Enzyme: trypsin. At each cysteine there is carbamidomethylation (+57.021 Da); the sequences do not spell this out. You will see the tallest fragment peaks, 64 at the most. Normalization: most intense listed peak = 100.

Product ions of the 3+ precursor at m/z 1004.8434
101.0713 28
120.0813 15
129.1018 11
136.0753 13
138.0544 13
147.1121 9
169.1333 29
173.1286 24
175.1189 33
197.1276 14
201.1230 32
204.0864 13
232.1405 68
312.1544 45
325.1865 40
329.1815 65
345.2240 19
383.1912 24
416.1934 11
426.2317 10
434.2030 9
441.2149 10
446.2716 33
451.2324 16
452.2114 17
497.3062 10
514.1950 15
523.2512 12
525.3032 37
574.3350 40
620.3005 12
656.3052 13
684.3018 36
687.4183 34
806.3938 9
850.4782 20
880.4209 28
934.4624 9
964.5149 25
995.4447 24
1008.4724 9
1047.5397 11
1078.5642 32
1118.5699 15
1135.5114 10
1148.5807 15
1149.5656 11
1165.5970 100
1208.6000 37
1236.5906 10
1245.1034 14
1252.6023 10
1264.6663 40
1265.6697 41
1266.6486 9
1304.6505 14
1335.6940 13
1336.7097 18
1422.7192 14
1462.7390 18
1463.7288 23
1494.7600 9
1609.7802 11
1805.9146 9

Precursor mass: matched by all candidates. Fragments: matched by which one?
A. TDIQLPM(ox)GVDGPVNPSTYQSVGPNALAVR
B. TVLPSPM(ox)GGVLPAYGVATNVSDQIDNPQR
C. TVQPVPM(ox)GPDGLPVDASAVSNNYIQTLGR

Answer: C (TVQPVPM(ox)GPDGLPVDASAVSNNYIQTLGR).

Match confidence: confident
What each peak is:
y_1	175.1189
y_2	232.1405
y_3	345.2240
y_4	446.2716
y_5	574.3350
y_6	687.4183
y_7	850.4782
y_8	964.5149
y_9	1078.5642
y_10	1165.5970
y_11	1264.6663
y_12	1335.6940
b_2	201.1230
b_3	329.1815
b_4	426.2317
b_5	525.3032
b_12	1208.6000
b_3-NH3	312.1544
a_2	173.1286
a_5	497.3062
int. PV-CO	169.1333
int. PV	197.1276
int. VQP	325.1865
int. PDGL	383.1912
int. PVPM(ox)	441.2149
int. PM(ox)GPD	514.1950
Imm-Q	101.0713
Imm-Y	136.0753
y_11+i	1265.6697